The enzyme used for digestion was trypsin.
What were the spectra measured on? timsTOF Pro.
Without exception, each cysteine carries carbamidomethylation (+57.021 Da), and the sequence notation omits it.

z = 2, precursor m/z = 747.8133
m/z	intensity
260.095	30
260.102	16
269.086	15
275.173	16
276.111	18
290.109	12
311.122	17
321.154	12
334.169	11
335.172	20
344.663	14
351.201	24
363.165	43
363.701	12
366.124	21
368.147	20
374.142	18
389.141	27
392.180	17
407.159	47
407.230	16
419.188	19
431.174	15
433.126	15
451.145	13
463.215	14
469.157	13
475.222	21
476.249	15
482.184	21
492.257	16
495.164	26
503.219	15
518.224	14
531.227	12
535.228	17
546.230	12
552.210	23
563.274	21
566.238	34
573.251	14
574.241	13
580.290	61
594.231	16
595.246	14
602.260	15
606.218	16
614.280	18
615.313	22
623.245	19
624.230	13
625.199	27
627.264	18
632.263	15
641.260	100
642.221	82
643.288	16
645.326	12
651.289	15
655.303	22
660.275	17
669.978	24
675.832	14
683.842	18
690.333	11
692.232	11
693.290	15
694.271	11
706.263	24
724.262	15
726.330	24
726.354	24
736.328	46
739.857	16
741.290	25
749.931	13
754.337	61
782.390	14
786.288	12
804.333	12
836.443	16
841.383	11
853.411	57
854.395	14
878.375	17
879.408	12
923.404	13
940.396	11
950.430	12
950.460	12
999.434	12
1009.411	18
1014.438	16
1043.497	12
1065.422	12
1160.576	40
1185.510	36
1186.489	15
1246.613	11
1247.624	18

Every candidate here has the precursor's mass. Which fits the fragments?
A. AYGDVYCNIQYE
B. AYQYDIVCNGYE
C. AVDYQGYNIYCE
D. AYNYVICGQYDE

Select B (AYQYDIVCNGYE).

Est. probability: 99%
Ion assignments:
b5 641.260
y5 642.221
b6 754.337
b7 853.411
int QYD 407.159
b6-H2O 736.328
b3 363.165
y5-NH3 625.199
int CNGY 495.164
y6 741.290
y4 482.184
a3 335.172
y3 368.147
b5-H2O 623.245
y2 311.122
int YDI 392.180
y6-NH3 724.262
int VCNG 431.174
b5-NH3 624.230